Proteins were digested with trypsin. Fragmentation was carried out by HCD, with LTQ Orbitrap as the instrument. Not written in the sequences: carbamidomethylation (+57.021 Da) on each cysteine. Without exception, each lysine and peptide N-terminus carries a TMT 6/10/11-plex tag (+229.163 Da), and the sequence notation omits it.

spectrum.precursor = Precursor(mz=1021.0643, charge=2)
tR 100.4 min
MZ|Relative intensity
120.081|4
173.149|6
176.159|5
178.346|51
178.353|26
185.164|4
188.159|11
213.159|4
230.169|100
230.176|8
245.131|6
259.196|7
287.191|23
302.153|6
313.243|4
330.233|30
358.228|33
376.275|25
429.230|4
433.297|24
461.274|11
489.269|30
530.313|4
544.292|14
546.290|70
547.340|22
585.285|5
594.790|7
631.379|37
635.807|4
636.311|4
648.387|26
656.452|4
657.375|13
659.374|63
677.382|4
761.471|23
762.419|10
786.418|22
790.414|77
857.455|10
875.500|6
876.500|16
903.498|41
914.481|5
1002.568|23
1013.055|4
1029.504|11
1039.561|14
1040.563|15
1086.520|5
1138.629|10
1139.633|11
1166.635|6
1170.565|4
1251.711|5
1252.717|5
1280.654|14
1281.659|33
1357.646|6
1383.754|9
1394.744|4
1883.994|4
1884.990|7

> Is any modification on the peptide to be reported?
No reportable modification.

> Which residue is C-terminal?
Lysine (K).

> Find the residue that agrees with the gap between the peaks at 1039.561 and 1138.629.
The distance between the peaks is 99.068, which fits the residue mass of valine (V), 99.068.

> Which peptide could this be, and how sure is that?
{"GAMGIMLVYDITNGK": 0.99}

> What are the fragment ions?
{"intact tag": 230.17, "b6+": 790.41, "b4+": 546.29, "b5+": 659.37, "b7+": 903.50, "a5+": 631.38, "b2+": 358.23, "a2+": 330.23, "b3+": 489.27, "y4+": 648.39, "y1+": 376.28, "y2+": 433.30, "y5+": 761.47, "b8+": 1002.57, "b1+": 287.19, "y3+": 547.34, "y6+": 876.50, "y7+ iso1": 1040.56, "b10+": 1280.65, "y7+": 1039.56, "y8+ iso1": 1139.63, "a3+": 461.27, "a6+": 762.42, "y8+": 1138.63, "a1+": 259.20, "a7+": 875.50, "int IM": 245.13, "int MGI": 302.15, "y9+ iso1": 1252.72, "y9+": 1251.71, "y3-NH3+": 530.31, "int LV-CO": 185.16, "int LV": 213.16}

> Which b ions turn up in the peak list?
b1, b2, b3, b4, b5, b6, b7, b8 and b10.

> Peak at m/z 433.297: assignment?
m/z: 433.297 | Ion: y2+ | Description: the last 2 residues (GK), charge 1+

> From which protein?
Ras-related protein Rab-10 (RAB10, P61026, Homo sapiens), residues 81 to 95; the same sequence is also encoded elsewhere (other genes: 1).

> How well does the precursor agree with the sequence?
Theoretical m/z = 1021.0650, thus error = -0.6 ppm.